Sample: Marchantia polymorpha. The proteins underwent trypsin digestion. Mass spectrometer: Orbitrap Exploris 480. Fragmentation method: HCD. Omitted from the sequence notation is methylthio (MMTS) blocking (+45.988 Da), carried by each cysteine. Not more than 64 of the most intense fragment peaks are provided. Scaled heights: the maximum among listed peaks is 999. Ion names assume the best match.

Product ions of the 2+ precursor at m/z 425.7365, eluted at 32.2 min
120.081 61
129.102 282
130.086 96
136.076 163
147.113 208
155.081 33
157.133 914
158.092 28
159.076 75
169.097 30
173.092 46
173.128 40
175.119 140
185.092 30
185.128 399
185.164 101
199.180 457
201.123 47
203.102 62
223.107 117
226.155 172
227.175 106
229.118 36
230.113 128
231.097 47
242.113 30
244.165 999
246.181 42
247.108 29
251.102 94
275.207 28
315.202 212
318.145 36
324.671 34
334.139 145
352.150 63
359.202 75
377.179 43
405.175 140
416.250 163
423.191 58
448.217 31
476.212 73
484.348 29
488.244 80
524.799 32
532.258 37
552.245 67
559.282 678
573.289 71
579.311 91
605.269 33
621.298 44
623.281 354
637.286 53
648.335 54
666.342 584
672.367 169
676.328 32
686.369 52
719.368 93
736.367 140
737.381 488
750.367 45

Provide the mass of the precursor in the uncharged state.
849.458 Da, calculated as (m/z − 1.00728) × 2.

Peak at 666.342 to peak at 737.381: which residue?
Subtraction gives 71.039, which matches the residue mass of alanine (A) (71.037).

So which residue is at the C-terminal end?
Residue: lysine (K).

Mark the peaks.
147.11: y1 +K, 244.17: y2 +P, 315.20: y3 +A, 416.25: y4 +T, 579.31: y5 +Y, 666.34: y6 +S, 737.38: y7 +A, 185.13: b2 +LA, 129.10: y1-H2O, 130.09: y1-NH3, 226.16: y2-H2O, 648.34: y6-H2O, 324.67: y6-H2O²⁺, 719.37: y7-H2O, 157.13: a2, 155.08: internal TA-H2O, 159.08: internal AS, 169.10: internal AP, 173.09: internal TA, 223.11: internal SY-CO, 251.10: internal SY, 334.14: internal SYT-H2O, 352.15: internal SYT, 136.08: imm(Y)

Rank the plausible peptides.
LASYTAPK (99%)